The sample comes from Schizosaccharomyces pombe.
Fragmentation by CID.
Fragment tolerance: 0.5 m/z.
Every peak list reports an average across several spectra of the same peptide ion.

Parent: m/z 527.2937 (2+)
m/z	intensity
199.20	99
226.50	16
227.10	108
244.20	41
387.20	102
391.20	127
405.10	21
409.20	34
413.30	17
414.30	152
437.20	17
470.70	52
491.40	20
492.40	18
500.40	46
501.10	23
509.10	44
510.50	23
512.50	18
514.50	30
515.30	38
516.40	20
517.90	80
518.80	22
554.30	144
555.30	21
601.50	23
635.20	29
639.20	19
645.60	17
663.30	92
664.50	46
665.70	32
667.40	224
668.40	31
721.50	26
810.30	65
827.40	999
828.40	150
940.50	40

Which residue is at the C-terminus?
K, that is, lysine.

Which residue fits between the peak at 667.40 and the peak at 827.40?
Peak-to-peak difference 160.00; matches cysteine (C) with carbamidomethylation, residue mass 160.03.

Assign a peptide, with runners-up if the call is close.
  ILC[Carbamidomethyl]IYFPK (99%)

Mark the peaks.
199.20 (a2) | 227.10 (b2 or y2-NH3) | 244.20 (y2) | 387.20 (b3) | 391.20 (y3) | 414.30 (y6 2+) | 470.70 (y7 2+) | 500.40 (b4) | 554.30 (y4) | 555.30 (y4 13C) | 663.30 (b5) | 667.40 (y5) | 668.40 (y5 13C) | 827.40 (y6) | 828.40 (y6 13C) | 940.50 (y7)

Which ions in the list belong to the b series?
b3, b4 and b5.